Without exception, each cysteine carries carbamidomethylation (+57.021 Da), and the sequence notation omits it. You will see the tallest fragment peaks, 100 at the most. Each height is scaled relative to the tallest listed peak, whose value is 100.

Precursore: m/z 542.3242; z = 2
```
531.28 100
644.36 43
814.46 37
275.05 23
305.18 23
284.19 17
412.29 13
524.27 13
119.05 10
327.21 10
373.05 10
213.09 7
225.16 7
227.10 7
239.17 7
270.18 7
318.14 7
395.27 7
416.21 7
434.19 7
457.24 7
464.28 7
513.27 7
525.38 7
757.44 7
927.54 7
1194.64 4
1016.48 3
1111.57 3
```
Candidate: GVLGLIPETGK, probability 0.99
Modified residues: none
Theoretical neutral mass: 1082.6336 Da
Precursor error: +0.3 ppm
Backbone bonds with an ion: 6 of 10
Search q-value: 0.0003
Source protein: Reactive Intermediate Deaminase A, chloroplastic (RIDA, Q94JQ4)
Taxon: Arabidopsis thaliana
Observed mass: 1082.634 Da
Specificity: one end was not made by the enzyme
Residues the ladder does not order: G1-V2, P7-E8, T9-K11
Assignments: {"270.18": "b3", "284.19": "int. LGL", "305.18": "y3", "416.21": "y4-18", "464.28": "y9^2+", "513.27": "y5-18", "531.28": "y5", "644.36": "y6", "757.44": "y7", "814.46": "y8", "927.54": "y9"}

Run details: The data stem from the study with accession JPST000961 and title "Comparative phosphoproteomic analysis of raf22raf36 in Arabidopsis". The sample is from Arabidopsis thaliana. Protein digestion was performed with trypsin. Acquired on TripleTOF 5600.